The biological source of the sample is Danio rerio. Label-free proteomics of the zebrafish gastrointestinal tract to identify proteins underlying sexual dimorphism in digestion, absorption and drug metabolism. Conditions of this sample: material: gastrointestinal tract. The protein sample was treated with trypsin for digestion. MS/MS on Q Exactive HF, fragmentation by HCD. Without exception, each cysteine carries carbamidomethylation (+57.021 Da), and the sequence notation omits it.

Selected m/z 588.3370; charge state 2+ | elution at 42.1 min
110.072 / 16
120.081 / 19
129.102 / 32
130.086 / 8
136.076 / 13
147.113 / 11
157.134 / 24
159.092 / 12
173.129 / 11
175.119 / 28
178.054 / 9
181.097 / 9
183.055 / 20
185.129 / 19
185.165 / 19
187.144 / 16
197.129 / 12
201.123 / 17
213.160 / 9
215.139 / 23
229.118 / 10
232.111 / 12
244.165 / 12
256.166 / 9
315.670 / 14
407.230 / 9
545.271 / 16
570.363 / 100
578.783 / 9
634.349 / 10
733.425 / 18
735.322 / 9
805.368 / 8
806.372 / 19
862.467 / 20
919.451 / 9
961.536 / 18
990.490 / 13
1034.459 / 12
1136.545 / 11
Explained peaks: y1-H2O = 129.10; y1-NH3 = 130.09; imm Y = 136.08; y1 = 147.11; a2 = 187.14; b2-H2O = 197.13; b2 = 215.14; y2 = 244.17; y3 = 407.23; y6 = 733.43; y7 = 862.47; y8 = 961.54
Proposed peptide: LTVEVVQYPK 99%
PTMs: none
Monoisotopic mass: 1174.6598 Da
Share of listed intensity explained: 29%
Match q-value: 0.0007
Taxon: Danio rerio
Order taken from the database: L1-T2, V5-Q7